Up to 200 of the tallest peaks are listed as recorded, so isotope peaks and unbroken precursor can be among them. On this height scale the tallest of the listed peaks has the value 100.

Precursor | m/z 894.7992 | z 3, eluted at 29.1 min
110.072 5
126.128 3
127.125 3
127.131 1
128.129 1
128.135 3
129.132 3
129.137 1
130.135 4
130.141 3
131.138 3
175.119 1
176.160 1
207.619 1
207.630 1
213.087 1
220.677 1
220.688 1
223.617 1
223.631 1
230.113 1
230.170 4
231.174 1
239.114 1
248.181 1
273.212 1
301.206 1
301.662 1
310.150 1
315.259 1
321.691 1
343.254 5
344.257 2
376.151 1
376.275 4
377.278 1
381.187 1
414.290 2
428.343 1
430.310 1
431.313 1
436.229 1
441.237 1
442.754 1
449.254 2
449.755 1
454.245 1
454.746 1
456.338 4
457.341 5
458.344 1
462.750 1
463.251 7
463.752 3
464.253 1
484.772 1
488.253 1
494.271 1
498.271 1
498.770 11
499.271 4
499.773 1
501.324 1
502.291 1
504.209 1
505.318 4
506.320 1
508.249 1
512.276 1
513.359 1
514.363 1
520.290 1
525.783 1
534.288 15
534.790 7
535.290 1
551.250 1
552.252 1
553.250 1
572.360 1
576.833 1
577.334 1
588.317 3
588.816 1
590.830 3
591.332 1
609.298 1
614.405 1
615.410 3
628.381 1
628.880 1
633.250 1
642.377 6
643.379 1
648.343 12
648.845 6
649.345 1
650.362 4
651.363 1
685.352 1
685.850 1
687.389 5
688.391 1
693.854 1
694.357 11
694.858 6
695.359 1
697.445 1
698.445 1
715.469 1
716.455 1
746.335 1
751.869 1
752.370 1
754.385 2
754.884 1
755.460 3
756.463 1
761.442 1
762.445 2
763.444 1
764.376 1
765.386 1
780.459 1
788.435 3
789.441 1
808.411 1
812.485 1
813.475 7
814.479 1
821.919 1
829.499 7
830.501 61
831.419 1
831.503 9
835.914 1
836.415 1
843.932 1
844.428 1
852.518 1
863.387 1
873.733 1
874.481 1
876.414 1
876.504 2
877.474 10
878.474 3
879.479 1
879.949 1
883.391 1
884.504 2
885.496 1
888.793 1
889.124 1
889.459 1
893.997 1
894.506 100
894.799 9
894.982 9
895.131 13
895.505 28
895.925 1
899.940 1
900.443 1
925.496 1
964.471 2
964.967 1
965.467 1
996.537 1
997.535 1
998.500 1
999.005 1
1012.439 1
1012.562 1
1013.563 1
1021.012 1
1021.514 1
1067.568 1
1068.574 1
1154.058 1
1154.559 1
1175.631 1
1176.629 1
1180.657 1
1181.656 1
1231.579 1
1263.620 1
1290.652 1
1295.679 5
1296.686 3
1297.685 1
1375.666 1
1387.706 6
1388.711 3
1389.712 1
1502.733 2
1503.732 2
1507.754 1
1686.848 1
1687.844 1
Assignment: [+229.1629]-AISADTHAAIDPDYQELHEK[+229.1629]
Assignment confidence: confident
Elemental formula: C112[13C]8H186N28[15N]2O39; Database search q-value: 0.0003; Stretches of unproven order: none
Peak identities: {"110.072": "Imm-H", "126.128": "tag reporter", "127.125": "tag reporter", "127.131": "tag reporter", "128.129": "tag reporter", "128.135": "tag reporter", "129.132": "tag reporter", "129.137": "tag reporter", "130.135": "tag reporter", "130.141": "tag reporter", "131.138": "tag reporter", "213.087": "int. DP", "230.170": "tag ion", "231.174": "tag ion M+1", "239.114": "int. TH", "273.212": "a1", "301.206": "b1", "310.150": "int. THA", "321.691": "y3^2", "376.151": "int. PDY", "376.275": "y1", "377.278": "y1 M+1", "381.187": "int. THAA", "414.290": "b2", "442.754": "y5^2", "454.245": "b7-H2O^2", "454.746": "b7-H2O^2 M+1", "463.251": "b7^2", "463.752": "b7^2 M+1", "464.253": "b7^2 M+2", "498.271": "y6-NH3^2", "498.770": "b8^2", "499.271": "b8^2 M+1", "499.773": "b8^2 M+2", "501.324": "b3", "504.209": "int. PDYQ", "505.318": "y2", "506.320": "y2 M+1", "508.249": "int. QELH", "534.288": "b9^2", "534.790": "b9^2 M+1", "535.290": "b9^2 M+2", "572.360": "b4", "588.317": "y7^2", "588.816": "y7^2 M+1", "590.830": "b10^2", "591.332": "b10^2 M+1", "633.250": "int. PDYQE", "642.377": "y3", "643.379": "y3 M+1", "648.343": "b11^2", "648.845": "b11^2 M+1", "649.345": "b11^2 M+2", "685.352": "y9-H2O^2", "685.850": "y9-H2O^2 M+1", "687.389": "b5", "688.391": "b5 M+1", "694.357": "y9^2", "694.858": "y9^2 M+1", "695.359": "y9^2 M+2", "746.335": "int. PDYQEL", "751.869": "y10^2", "752.370": "y10^2 M+1", "754.385": "b13^2", "754.884": "b13^2 M+1", "755.460": "y4", "756.463": "y4 M+1", "788.435": "b6", "789.441": "b6 M+1", "808.411": "y11^2", "835.914": "b14^2", "836.415": "b14^2 M+1", "843.932": "y12^2", "844.428": "y12^2 M+1", "884.504": "y5", "888.793": "p-H2O^3", "889.124": "p-H2O^3 M+1", "889.459": "p-H2O^3 M+2", "894.799": "p^3", "895.131": "p^3 M+1", "899.940": "b15^2", "900.443": "b15^2 M+1", "925.496": "b7", "964.471": "b16^2", "964.967": "b16^2 M+1", "965.467": "b16^2 M+2", "996.537": "b8", "997.535": "b8 M+1", "998.500": "y15^2", "999.005": "y15^2 M+1", "1012.562": "y6", "1013.563": "y6 M+1", "1021.012": "b17^2", "1021.514": "b17^2 M+1", "1067.568": "b9", "1068.574": "b9 M+1", "1154.058": "b19^2", "1154.559": "b19^2 M+1", "1175.631": "y7", "1176.629": "y7 M+1", "1180.657": "b10", "1181.656": "b10 M+1", "1290.652": "y8", "1295.679": "b11", "1296.686": "b11 M+1", "1297.685": "b11 M+2", "1387.706": "y9", "1388.711": "y9 M+1", "1389.712": "y9 M+2", "1502.733": "y10", "1503.732": "y10 M+1", "1507.754": "b13", "1686.848": "y12", "1687.844": "y12 M+1"}

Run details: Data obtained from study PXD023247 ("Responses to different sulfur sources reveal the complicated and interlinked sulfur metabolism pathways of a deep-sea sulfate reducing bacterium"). Sampled organism(s): Oceanidesulfovibrio marinus. Cells lysed by sonication in 8 M urea; reduced, alkylated, trypsin digested; TMT labelled, pooled; high-pH reverse-phase fractionation; nanoLC-MS/MS on Q Exactive Plus, NSI positive mode, data-dependent acquisition. Digestion of the proteins employed trypsin. Spectra from Q Exactive Plus, fragmentation method HCD.